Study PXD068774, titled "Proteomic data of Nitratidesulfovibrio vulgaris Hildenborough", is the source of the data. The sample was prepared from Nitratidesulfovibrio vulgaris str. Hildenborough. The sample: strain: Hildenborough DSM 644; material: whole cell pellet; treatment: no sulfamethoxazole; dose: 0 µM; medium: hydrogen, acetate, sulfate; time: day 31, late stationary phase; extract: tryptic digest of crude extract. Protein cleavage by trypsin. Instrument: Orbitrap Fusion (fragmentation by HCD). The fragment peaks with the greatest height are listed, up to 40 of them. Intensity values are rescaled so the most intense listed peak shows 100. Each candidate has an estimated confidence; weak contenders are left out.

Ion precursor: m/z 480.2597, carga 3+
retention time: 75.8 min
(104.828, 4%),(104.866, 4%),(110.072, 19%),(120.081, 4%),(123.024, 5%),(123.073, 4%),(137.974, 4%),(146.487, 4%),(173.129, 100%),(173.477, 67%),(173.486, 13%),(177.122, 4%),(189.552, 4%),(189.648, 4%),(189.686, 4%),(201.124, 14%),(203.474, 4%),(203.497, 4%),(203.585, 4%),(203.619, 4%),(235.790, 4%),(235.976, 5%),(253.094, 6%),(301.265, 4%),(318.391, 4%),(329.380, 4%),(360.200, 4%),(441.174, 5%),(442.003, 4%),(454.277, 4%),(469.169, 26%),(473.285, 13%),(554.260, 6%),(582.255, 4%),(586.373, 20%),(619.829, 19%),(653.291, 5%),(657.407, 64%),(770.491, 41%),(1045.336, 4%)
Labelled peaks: 360.200 y3 +QGR | 473.285 y4 +L | 586.373 y5 +I | 657.407 y6 +A | 770.491 y7 +I | 454.277 y8++ +H | 619.829 y11++ +DTD | 201.124 b2 +SL | 173.129 a2 | 253.094 int DH | 469.169 int DTDH | 110.072 imm H
Top hit: SLDTDHIAILQGR (confidence 0.99)
Modifications: none | Theoretical neutral mass: 1437.7576 Da | Matched intensity: 64% | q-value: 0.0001 | From protein: Lipoprotein, putative (DVU_0609, Q72EG9) | Protein positions: 70-82 | Taxon: Nitratidesulfovibrio vulgaris